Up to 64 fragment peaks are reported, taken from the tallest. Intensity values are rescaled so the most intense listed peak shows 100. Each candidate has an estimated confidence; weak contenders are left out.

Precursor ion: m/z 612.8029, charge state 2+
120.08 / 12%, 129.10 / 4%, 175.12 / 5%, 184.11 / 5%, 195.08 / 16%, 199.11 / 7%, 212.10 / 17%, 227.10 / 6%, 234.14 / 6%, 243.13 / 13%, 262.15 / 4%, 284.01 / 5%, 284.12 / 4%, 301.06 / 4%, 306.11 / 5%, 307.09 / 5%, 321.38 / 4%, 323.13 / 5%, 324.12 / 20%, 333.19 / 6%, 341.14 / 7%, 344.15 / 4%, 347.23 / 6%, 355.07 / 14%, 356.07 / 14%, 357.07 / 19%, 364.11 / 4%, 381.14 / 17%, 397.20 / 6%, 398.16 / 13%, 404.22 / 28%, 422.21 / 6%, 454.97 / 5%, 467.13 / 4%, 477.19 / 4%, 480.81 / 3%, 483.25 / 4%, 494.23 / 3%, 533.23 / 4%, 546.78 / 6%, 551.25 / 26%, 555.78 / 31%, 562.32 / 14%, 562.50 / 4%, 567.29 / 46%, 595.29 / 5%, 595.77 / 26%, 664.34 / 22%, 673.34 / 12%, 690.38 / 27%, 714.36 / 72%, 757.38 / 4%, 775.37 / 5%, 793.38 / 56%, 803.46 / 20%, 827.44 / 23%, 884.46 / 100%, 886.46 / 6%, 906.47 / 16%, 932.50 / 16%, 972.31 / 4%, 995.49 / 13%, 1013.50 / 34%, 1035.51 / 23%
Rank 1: NPEGLFYAASR
Certainty: 0.99
Modified residues: none
Marked peaks:
120.08 / 12% F immonium, 129.10 / 4% unassigned, 175.12 / 5% y1, 184.11 / 5% a2, 195.08 / 16% b2-NH3, 199.11 / 7% internal-PE-CO, 212.10 / 17% b2, 227.10 / 6% internal-PE, 234.14 / 6% unassigned, 243.13 / 13% unassigned, 262.15 / 4% y2, 284.01 / 5% unassigned, 284.12 / 4% internal-PEG, 301.06 / 4% unassigned, 306.11 / 5% unassigned, 307.09 / 5% unassigned, 321.38 / 4% unassigned, 323.13 / 5% b3-H2O, 324.12 / 20% b3-NH3, 333.19 / 6% y3, 341.14 / 7% b3, 344.15 / 4% unassigned, 347.23 / 6% unassigned, 355.07 / 14% unassigned, 356.07 / 14% unassigned, 357.07 / 19% unassigned, 364.11 / 4% unassigned, 381.14 / 17% b4-NH3, 397.20 / 6% unassigned, 398.16 / 13% b4, 404.22 / 28% y4, 422.21 / 6% unassigned, 454.97 / 5% unassigned, 467.13 / 4% unassigned, 477.19 / 4% unassigned, 480.81 / 3% unassigned, 483.25 / 4% unassigned, 494.23 / 3% b5-NH3, 533.23 / 4% unassigned, 546.78 / 6% y10-H2O++, 551.25 / 26% unassigned, 555.78 / 31% y10++, 562.32 / 14% unassigned, 562.50 / 4% unassigned, 567.29 / 46% y5, 595.29 / 5% unassigned, 595.77 / 26% unassigned, 664.34 / 22% unassigned, 673.34 / 12% unassigned, 690.38 / 27% unassigned, 714.36 / 72% y6, 757.38 / 4% unassigned, 775.37 / 5% unassigned, 793.38 / 56% unassigned, 803.46 / 20% unassigned, 827.44 / 23% y7, 884.46 / 100% y8, 886.46 / 6% unassigned, 906.47 / 16% unassigned, 932.50 / 16% unassigned, 972.31 / 4% unassigned, 995.49 / 13% y9-H2O, 1013.50 / 34% y9, 1035.51 / 23% unassigned

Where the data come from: organism=Homo sapiens. MS2 fragmentation method: HCD.